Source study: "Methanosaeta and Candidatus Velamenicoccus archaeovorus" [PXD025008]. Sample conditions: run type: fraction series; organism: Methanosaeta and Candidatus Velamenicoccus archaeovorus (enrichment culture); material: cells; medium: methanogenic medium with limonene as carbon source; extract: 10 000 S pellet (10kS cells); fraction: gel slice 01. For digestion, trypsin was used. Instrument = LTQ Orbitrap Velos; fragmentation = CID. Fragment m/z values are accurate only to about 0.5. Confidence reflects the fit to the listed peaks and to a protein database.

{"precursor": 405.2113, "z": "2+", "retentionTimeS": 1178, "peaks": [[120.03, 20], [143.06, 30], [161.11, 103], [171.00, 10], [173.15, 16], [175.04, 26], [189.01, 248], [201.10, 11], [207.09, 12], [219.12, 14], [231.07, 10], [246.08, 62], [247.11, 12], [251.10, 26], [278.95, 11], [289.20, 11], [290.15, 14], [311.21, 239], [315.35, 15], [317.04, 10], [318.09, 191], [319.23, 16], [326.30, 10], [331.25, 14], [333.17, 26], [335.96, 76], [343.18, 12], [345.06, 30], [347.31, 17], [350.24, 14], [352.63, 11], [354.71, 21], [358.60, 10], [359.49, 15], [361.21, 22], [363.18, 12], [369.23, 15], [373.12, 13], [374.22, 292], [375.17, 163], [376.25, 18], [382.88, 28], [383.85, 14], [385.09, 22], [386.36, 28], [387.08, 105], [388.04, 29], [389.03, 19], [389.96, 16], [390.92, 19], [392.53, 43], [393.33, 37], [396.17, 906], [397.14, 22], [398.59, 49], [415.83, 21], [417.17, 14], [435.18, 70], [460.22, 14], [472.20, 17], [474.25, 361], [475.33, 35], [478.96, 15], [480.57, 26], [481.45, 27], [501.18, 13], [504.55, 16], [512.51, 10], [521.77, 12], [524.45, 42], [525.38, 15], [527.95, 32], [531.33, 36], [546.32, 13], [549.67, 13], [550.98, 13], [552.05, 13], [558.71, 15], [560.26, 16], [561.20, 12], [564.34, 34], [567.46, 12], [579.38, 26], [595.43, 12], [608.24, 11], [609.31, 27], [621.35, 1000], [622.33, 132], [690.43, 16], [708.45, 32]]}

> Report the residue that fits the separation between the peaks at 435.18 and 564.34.
The difference is 129.16, which corresponds to glutamate (E), residue mass 129.04.

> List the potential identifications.
1. TSFVEAR [0.99]

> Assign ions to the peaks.
621.35 y5; 396.17 precursor-H2O^2; 474.25 y4; 189.01 b2; 311.21 y5^2; 318.09 b3-H2O; 622.33 y5 isotope; 161.11 a2; 435.18 b4; 246.08 y2; 475.33 y4 isotope; 564.34 b5; 708.45 y6; 175.04 y1; 354.71 y6^2

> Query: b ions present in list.
b2, b4 and b5.

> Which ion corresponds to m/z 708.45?
m/z: 708.45 | Ion: y6 | Description: the last 6 residues (SFVEAR), charge 1+